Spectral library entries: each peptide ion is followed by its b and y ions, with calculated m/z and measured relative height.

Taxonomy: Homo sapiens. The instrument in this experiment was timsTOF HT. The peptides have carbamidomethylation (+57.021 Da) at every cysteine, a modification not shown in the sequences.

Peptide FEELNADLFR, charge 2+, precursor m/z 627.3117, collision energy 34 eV
  406.161; 100% <b3>
  435.271; 54% <y3>
  550.298; 22% <y4>
  621.336; 17% <y5>
  848.462; 25% <y7>
  977.505; 20% <y8>
  1106.548; 14% <y9>

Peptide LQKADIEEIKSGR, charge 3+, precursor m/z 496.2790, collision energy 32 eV
  319.172; 45% <y3>
  345.201; 85% <y6++>
  447.267; 73% <y4>
  466.264; 46% <y8++>
  523.777; 52% <y9++>
  556.309; 41% <b5>
  559.296; 60% <y10++>
  560.352; 100% <y5>
  623.344; 49% <y11++>
  628.348; 16% <b11++>
  669.393; 34% <b6>
  687.373; 58% <y12++>
  689.394; 45% <y6>
  798.436; 48% <b7>
  818.437; 36% <y7>
  927.478; 20% <b8>
  931.521; 20% <y8>
  1046.548; 54% <y9>
  1117.585; 43% <y10>

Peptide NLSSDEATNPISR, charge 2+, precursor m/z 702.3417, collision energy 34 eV
  228.134; 86% <b2>
  262.151; 84% <y2>
  315.166; 54% <b3>
  375.235; 81% <y3>
  472.288; 78% <y4>
  517.225; 59% <b5>
  586.331; 44% <y5>
  646.268; 72% <b6>
  687.378; 100% <y6>
  717.305; 75% <b7>
  758.416; 30% <y7>
  818.353; 39% <b8>
  887.458; 35% <y8>
  932.396; 32% <b9>
  1002.485; 21% <y9>
  1089.517; 50% <y10>
  1176.549; 50% <y11>

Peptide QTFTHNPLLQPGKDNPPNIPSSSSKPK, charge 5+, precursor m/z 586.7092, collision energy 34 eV
  244.166; 100% <y2>
  372.261; 51% <y3>
  409.224; 53% <y8++>
  470.238; 52% <b8++>
  478.230; 18% <b4>
  526.780; 62% <b9++>
  619.841; 43% <y12++>
  633.357; 63% <y6>
  720.389; 32% <y7>
  729.331; 27% <b6>
  789.407; 31% <b14++>
  817.441; 72% <y8>
  846.429; 34% <b15++>
  894.955; 45% <b16++>
  1052.552; 48% <b9>
  1052.573; 28% <y20++>

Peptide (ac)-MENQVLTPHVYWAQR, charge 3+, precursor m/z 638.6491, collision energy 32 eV
  480.246; 72% <y7++>
  528.772; 70% <y8++>
  545.202; 75% <b4>
  635.838; 100% <y10++>
  723.357; 44% <y5>
  806.423; 30% <y13++>
  822.426; 21% <y6>
  870.944; 82% <y14++>

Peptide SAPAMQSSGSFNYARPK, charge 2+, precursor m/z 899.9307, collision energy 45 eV
  586.265; 100% <b6>
  634.367; 91% <y5>
  1126.564; 61% <y10>
  1213.596; 46% <y11>
  1341.655; 81% <y12>

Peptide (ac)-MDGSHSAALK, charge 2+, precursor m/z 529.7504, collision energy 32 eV
  260.197; 41% <y2>
  489.303; 87% <y5>
  570.198; 100% <b5>
  626.362; 43% <y6>
  657.230; 36% <b6>
  728.267; 50% <b7>
  770.416; 70% <y8>
  799.304; 34% <b8>
  885.442; 29% <y9>
  912.388; 35% <b9>

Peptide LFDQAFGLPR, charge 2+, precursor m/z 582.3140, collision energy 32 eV
  261.160; 52% <b2>
  376.187; 100% <b3>
  442.277; 63% <y4>
  504.245; 44% <b4>
  575.282; 30% <b5>
  589.346; 42% <y5>
  660.383; 46% <y6>
  788.441; 30% <y7>
  903.468; 62% <y8>
  1050.537; 24% <y9>

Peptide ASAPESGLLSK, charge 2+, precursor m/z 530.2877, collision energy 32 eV
  347.229; 98% <y3>
  604.366; 50% <y6>
  733.409; 100% <y7>
  830.462; 82% <y8>
  988.531; 64% <y10>

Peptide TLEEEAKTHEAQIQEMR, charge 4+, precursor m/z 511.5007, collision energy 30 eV
  306.159; 21% <y2>
  338.676; 64% <y5++>
  435.202; 26% <y3>
  520.256; 34% <b9++>
  563.261; 100% <y4>
  676.345; 51% <y5>
  684.326; 33% <b12++>
  721.364; 45% <y12++>
  801.399; 17% <b7>
  804.403; 50% <y6>
  875.440; 35% <y7>

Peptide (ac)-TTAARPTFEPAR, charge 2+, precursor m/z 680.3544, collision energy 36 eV
  343.209; 100% <y3>
  741.389; 36% <b7>
  817.420; 65% <y7>
  1017.500; 29% <b9>
  1044.558; 43% <y9>
  1185.590; 27% <b11>

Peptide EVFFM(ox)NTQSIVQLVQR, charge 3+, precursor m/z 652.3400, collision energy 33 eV
  515.330; 100% <y4>
  643.389; 58% <y5>
  742.457; 69% <y6>
  855.541; 64% <y7>
  942.573; 81% <y8>
  1213.556; 60% <b10>

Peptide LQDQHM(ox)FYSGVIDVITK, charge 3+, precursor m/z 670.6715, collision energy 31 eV
  357.177; 88% <b3>
  458.703; 100% <b7++>
  575.340; 36% <y5>
  612.261; 62% <b10++>
  688.424; 39% <y6>
  718.337; 37% <b12++>
  763.390; 64% <y13++>
  769.330; 45% <b6>
  844.514; 31% <y8>
  884.932; 93% <y15++>
  916.398; 45% <b7>
  931.546; 33% <y9>
  1322.583; 35% <b11>